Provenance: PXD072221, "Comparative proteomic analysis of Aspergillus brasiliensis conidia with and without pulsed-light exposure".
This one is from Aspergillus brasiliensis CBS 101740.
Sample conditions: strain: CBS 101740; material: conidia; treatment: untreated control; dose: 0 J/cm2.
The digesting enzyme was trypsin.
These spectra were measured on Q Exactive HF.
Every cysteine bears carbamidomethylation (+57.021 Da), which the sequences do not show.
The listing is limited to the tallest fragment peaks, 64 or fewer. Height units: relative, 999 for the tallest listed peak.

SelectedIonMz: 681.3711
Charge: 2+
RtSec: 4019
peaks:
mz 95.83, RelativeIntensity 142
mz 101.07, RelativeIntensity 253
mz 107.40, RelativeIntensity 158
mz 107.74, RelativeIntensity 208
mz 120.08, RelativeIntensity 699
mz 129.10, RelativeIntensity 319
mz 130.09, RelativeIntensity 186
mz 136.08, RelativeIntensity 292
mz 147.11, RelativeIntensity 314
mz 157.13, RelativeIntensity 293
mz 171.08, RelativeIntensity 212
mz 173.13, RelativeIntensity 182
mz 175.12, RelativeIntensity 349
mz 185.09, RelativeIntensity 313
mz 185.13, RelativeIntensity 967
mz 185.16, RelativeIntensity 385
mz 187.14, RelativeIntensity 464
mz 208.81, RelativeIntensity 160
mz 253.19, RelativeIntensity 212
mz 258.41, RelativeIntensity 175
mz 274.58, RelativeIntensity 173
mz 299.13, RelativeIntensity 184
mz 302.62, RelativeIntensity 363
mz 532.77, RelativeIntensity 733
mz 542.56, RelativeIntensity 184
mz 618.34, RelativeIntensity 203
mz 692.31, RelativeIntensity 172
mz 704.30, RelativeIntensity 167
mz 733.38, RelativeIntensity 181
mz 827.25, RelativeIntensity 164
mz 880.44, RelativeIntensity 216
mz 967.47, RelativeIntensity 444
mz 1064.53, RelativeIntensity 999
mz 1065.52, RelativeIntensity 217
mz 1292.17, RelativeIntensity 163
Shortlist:
  IALPSFDGEALTK (0.99)
Molecular formula: C62H100N14O20
Precursor mass error: +2.8 ppm
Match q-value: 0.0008
Protein match: Branched-chain-amino-acid aminotransferase (ASPBRDRAFT_56056, A0A1L9UIH6)
Protein positions: 149-161
Order not shown by the fragments: I1-A2, G8-T12
Fragment annotation: 147.11 y(1), 618.34 y(6), 733.38 y(7), 880.44 y(8), 967.47 y(9), 1064.53 y(10), 532.77 y(10)^2+, 185.13 b(2), 129.10 y(1)-18, 130.09 y(1)-17, 157.13 a(2), 185.09 internal-PS, 120.08 immonium F